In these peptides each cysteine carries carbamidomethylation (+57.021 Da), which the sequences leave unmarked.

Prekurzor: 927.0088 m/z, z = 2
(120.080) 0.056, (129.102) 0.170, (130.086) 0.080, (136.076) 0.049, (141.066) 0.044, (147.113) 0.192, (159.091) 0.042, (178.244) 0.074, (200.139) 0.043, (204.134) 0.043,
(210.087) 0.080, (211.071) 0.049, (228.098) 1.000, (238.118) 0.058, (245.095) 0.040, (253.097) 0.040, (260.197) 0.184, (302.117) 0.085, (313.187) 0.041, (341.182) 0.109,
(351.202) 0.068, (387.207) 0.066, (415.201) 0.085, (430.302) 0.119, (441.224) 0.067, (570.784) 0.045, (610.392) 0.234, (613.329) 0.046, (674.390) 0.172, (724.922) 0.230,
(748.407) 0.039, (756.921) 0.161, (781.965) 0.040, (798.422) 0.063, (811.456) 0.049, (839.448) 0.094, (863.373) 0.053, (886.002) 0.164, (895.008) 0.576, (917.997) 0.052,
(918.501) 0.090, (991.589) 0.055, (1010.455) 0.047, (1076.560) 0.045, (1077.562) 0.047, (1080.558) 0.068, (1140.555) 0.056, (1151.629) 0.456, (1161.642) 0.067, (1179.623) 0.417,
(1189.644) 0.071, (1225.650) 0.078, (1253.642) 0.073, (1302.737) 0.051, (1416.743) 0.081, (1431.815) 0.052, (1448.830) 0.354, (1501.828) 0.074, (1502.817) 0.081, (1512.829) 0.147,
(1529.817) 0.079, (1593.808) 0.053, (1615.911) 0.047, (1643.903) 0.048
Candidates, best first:
1) [+42.0106]-ANIPGFRPGQVPM[+15.9949]GLLK (55%)
2) something else (45%)
Precursor neutral mass: 1852.003 Da
Fragment matches: {"120.080": "Imm-F", "129.102": "y1-H2O", "130.086": "y1-NH3", "147.113": "y1", "210.087": "b2-H2O", "211.071": "b2-NH3", "228.098": "b2", "245.095": "internal PM[+15.9949]", "260.197": "y2", "302.117": "internal PM[+15.9949]G", "313.187": "a3", "341.182": "b3", "415.201": "internal PM[+15.9949]GL", "430.302": "y4", "610.392": "y6-CH4SO", "674.390": "y6", "724.922": "y14-CH4SO 2+", "748.407": "y14-NH3 2+", "756.921": "y14 2+", "798.422": "b7", "895.008": "parent-CH4SO 2+", "917.997": "parent-H2O 2+", "918.501": "parent-NH3 2+", "991.589": "y10-CH4SO", "1080.558": "b10", "1151.629": "a11", "1179.623": "b11", "1416.743": "b14-CH4SO", "1448.830": "y14-CH4SO", "1512.829": "y14", "1529.817": "b15-CH4SO", "1593.808": "b15"}

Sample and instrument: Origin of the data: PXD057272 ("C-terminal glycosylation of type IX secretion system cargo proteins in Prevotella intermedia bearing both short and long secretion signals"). Organism: Prevotella intermedia ATCC 25611 = DSM 20706. Sample conditions: strain: ATCC 25611; medium: brain-heart infusion and tryptic soy broth with hemin, vitamin K and cysteine; time: 24 h growth. Digestion protease: trypsin. The data come from Orbitrap Fusion Lumos.